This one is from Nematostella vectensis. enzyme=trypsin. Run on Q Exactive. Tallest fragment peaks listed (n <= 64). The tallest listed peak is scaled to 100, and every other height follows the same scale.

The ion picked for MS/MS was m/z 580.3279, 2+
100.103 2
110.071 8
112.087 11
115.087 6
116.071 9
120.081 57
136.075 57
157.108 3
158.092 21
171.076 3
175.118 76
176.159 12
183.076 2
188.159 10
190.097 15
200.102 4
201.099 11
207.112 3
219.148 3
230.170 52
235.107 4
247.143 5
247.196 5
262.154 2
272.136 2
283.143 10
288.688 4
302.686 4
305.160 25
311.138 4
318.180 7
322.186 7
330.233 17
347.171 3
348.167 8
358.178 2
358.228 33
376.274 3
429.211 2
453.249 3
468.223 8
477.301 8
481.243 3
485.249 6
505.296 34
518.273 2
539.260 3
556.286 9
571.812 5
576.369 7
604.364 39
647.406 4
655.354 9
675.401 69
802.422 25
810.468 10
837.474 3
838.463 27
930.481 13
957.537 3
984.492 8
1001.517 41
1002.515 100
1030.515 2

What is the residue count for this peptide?
The peptide is 7 residues long.

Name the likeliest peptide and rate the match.
1) (tmt)-QFVAYFR (99%)

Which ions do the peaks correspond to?
y1 = 175.118, y2 = 322.186, y3 = 485.249, y4 = 556.286, y5 = 655.354, y6 = 802.422, b1 = 358.228, b2 = 505.296, b3 = 604.364, b4 = 675.401, b5 = 838.463, y1-H2O = 157.108, y1-NH3 = 158.092, y2-NH3 = 305.160, y3-NH3 = 468.223, y4-NH3 = 539.260, a1 = 330.233, a2 = 477.301, a3 = 576.369, a4 = 647.406, a5 = 810.468, parent-NH3(2+) = 571.812, int(AY-CO) = 207.112, int(FV-CO) = 219.148, int(AY) = 235.107, int(FV) = 247.143, int(YF-CO) = 283.143, int(YF) = 311.138, int(FVA) = 318.180, int(FVAY) = 481.243, immonium R-NH3 = 112.087, immonium F = 120.081, immonium Y = 136.075, intact tag = 230.170

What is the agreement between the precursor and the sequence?
Theoretical m/z 580.3267; mass error +2.0 ppm.

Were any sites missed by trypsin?
No missed sites.